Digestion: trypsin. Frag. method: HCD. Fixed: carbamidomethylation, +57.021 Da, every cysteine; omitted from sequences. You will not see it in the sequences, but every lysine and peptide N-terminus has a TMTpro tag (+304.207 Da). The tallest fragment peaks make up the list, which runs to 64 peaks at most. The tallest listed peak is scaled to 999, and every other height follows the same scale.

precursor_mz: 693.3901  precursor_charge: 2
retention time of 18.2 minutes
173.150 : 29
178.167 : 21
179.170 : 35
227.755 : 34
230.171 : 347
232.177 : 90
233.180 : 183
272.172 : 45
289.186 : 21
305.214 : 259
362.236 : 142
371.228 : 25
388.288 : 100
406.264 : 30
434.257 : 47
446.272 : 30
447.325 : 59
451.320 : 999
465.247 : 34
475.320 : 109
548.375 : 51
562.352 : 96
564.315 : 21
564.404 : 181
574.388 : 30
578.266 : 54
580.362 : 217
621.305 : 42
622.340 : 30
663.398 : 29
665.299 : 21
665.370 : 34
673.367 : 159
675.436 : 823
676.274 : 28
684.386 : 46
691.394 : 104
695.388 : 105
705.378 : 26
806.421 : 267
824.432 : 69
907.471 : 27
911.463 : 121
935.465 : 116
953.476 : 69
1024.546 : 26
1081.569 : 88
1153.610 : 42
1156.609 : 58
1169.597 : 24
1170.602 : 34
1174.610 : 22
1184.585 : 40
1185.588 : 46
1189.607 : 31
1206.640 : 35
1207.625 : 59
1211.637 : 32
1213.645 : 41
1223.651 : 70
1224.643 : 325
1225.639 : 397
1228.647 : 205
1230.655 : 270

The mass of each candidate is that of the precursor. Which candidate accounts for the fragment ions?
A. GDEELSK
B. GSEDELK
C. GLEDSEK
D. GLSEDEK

Result: D, GLSEDEK. The matched b and y ions number 4 for A, 5 for B, 8 for C and 12 for D.

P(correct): 99%
Explained peaks:
451.320  y1
580.362  y2
695.388  y3
824.432  y4
911.463  y5
1024.546  y6
362.236  b1
475.320  b2
562.352  b3
691.394  b4
806.421  b5
935.465  b6
447.325  a2
663.398  a4
907.471  a6
684.386  precursor-H2O^2
305.214  whole tag